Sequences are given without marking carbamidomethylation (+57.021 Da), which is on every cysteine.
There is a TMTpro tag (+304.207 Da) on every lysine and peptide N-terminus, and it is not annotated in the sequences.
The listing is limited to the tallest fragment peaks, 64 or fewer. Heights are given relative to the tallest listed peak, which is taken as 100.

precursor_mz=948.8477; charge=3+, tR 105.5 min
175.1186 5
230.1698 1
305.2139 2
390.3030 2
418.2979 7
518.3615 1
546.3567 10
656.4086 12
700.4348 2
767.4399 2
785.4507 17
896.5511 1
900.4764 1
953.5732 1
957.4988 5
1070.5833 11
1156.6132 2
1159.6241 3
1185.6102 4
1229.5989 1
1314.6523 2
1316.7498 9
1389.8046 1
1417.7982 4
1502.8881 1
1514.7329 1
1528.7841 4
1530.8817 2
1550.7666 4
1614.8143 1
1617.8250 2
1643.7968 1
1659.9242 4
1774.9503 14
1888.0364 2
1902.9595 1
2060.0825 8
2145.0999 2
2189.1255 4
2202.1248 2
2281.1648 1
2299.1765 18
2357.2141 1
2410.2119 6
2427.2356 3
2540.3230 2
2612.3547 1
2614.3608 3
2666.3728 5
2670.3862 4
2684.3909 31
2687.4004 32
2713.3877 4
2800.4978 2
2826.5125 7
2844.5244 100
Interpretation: LQPGPVGLLDTIEDLGDEPALSLR and a sodium ion in place of a proton (+21.982 Da), position not fixed by the fragments [fairly high]
Precursor neutral mass: 2843.521 Da
Peak annotations:
175.1186,y1
305.2139,cleaved tag
390.3030,a1
418.2979,b1
518.3615,a2
546.3567,b2
656.4086,y6
700.4348,b4
767.4399,y7-H2O
785.4507,y7
896.5511,b6
900.4764,y8
953.5732,b7
957.4988,y9
1070.5833,y10
1185.6102,y11
1314.6523,y12
1316.7498,b10
1389.8046,a11
1417.7982,b11
1502.8881,a12
1528.7841,y14
1530.8817,b12
1659.9242,b13
1774.9503,b14
1888.0364,b15
2060.0825,b17
2145.0999,y20
2189.1255,b18
2202.1248,y21
2281.1648,y22-H2O
2299.1765,y22
2357.2141,b20
2410.2119,y23-NH3
2427.2356,y23
2540.3230,b22-NH3
2844.5244,precursor

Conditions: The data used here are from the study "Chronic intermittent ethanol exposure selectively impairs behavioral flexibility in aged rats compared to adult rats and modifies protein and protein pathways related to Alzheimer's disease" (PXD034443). Sample source (organism): Rattus norvegicus. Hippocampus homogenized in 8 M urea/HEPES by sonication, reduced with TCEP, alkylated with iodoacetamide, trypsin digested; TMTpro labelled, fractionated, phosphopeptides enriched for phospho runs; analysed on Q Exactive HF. Experimental condition: material: hippocampus; time: aged (70 weeks old at start); tmt mix: ethanol gavage and water gavage rats; fraction: 22. Protease used: trypsin. MS instrument: Q Exactive HF.